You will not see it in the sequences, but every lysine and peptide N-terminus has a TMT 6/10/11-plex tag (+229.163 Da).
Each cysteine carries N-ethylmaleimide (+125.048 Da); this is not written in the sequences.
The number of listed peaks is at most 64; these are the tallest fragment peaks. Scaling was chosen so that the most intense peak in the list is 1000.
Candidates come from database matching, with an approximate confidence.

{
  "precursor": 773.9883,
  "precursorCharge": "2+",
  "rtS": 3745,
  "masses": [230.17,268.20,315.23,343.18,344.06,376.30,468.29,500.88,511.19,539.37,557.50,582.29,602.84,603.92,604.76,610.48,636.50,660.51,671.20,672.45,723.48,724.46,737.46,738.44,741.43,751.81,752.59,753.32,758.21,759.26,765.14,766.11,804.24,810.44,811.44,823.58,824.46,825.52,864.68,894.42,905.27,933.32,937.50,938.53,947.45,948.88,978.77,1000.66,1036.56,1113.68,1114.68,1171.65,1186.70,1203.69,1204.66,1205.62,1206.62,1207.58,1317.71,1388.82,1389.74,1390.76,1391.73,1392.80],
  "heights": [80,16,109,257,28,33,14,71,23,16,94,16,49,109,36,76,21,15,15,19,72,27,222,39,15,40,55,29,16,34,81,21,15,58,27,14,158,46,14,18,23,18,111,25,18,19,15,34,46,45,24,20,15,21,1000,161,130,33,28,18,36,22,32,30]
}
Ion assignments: y1 +K at 376.30; y4 +PTY at 737.46; y5 +S at 824.46; y6 +L at 937.50; y7 +V at 1036.56; y9 +PA at 1204.66; y9++ at 602.84; b1 +I at 343.18; b3 +PA at 511.19; b4 +V at 610.48; b5 +L at 723.48; b6 +S at 810.44; b9 +PTY at 1171.65; y9-H2O at 1186.70; a1 at 315.23; parent-H2O++ at 765.14; b5 M+1 at 724.46; y4 M+1 at 738.44; b6 M+1 at 811.44; y5 M+1 at 825.52; y6 M+1 at 938.53; y9 M+1 at 1205.62
Top candidate: IPAVLSPTYK
Certainty: confident
PTMs: only the fixed ones | Chemical formula: C68[13C]8H125N13[15N]2O18 | Precursor error: +5.5 ppm | Share of listed intensity explained: 66% | Bonds covered: 6 of 9 | Species: Mus musculus | Order not shown by the fragments: P2-A3, P7-Y9

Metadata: The sample derives from Mus musculus. Proteins were digested with trypsin. Fragment spectra were generated by CID and measured on LTQ Orbitrap Velos. Fragment m/z values are accurate only to about 0.5.